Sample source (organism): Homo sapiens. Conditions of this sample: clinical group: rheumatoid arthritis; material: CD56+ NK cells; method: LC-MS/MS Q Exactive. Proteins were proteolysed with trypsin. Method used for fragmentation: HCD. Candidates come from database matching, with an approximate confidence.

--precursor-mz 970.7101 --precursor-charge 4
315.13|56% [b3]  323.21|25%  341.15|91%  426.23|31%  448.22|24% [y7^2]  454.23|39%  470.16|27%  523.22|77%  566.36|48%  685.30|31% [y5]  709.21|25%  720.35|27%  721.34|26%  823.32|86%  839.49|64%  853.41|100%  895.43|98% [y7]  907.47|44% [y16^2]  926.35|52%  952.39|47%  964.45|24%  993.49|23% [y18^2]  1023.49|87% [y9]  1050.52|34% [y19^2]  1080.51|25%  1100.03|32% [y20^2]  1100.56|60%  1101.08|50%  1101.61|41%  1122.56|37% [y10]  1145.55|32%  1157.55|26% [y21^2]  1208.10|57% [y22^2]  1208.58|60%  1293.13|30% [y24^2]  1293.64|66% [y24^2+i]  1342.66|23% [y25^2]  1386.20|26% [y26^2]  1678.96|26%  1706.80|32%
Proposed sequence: GEQMASYFGHSVAVTDVNGDGRHDLLVGAPLYMESR picked at isotope +1
Est. probability: 0.90
Also possible: -
Formula: C167H256N48O55S2 | Calculated mass: 3877.8152 Da | Intensity explained: 38% | Bonds covered: 14 of 35 | Protein: Integrin alpha-IIb (ITGA2B, P08514) | Protein positions: 313-348 | Protein's organism: Homo sapiens | Observed mass: 3878.811 Da (M+1 peak) | Residues the ladder does not order: G1-Q3, M4-H10, A13-V14, G19-D20, G21-L26, G28-A29, P30-L31, Y32-R36